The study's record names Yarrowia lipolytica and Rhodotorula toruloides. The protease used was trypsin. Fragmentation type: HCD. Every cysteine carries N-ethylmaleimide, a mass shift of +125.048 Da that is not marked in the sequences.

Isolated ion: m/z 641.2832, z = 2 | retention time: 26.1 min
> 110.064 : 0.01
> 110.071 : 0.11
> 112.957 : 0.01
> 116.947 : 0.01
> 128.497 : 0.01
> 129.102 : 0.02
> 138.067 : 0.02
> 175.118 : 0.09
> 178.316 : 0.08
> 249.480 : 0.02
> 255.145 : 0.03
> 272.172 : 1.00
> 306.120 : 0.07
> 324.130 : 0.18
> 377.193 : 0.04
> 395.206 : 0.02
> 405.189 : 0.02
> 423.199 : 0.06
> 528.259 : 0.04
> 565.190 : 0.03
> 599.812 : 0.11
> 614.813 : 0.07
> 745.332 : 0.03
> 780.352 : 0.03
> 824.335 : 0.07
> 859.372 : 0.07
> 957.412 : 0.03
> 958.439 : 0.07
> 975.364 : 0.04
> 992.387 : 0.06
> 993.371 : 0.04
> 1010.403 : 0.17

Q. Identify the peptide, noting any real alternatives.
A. EGHVNGWDDPR, probability 99%

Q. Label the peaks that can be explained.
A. imm. H (110.071), y1 (175.118), y2-NH3 (255.145), y2 (272.172), b3-H2O (306.120), b3 (324.130), a4 (395.206), b4-H2O (405.189), b4 (423.199), y6 (745.332), b7 (780.352), y7 (859.372), y8 (958.439), b9-H2O (992.387), b9-NH3 (993.371), b9 (1010.403)

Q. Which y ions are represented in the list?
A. y1, y2, y6, y7 and y8.